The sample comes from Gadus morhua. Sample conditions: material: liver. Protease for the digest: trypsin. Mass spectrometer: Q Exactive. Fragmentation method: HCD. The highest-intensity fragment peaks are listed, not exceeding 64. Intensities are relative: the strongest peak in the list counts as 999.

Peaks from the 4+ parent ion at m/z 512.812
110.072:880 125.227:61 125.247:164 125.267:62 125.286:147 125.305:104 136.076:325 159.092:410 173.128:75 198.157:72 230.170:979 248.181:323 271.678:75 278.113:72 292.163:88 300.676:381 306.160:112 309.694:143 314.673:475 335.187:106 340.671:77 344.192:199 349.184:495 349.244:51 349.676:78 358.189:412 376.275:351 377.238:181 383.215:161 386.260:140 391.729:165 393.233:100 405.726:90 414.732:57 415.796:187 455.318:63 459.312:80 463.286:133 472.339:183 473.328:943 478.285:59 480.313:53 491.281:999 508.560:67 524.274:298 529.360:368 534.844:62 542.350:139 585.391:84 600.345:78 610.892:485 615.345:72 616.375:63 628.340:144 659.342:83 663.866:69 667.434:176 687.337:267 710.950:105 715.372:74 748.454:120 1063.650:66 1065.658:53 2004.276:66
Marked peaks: 110.072 is imm(H) | 136.076 is imm(Y) | 230.170 is intact tag | 278.113 is int(YN) | 306.160 is b3-NH3++ | 314.673 is b3++ | 349.184 is b4-H2O++ | 349.244 is a1 | 349.676 is b4-NH3++ | 358.189 is b4++ | 376.275 is y1 | 377.238 is b1 | 405.726 is b5-H2O++ | 414.732 is b5++ | 415.796 is y3++ | 455.318 is y2-H2O | 463.286 is a2 | 472.339 is y4++ | 473.328 is y2 | 491.281 is b2 | 508.560 is precursor-NH3++++ | 529.360 is y5++ | 585.391 is int(NLK[TMT6plex]) | 600.345 is a3 | 610.892 is y6++ | 628.340 is b3 | 667.434 is y7++ | 710.950 is y8++ | 715.372 is b4 | 748.454 is int(YNLK[TMT6plex])
Possible identities:
1. [TMT6plex]-FNHSLYNLK[TMT6plex]PK[TMT6plex] (almost certain, 99%)
Modified residues: a TMT 6/10/11-plex tag on the N-terminus, a TMT 6/10/11-plex tag on K9 and a TMT 6/10/11-plex tag on K11
Theoretical neutral mass: 2047.2187 Da
Protein match: Flavin-containing monooxygenase (LOC115555723, A0A8C5B5J0)
Residues: 264-274
Species: Gadus morhua
Order not shown by the fragments: none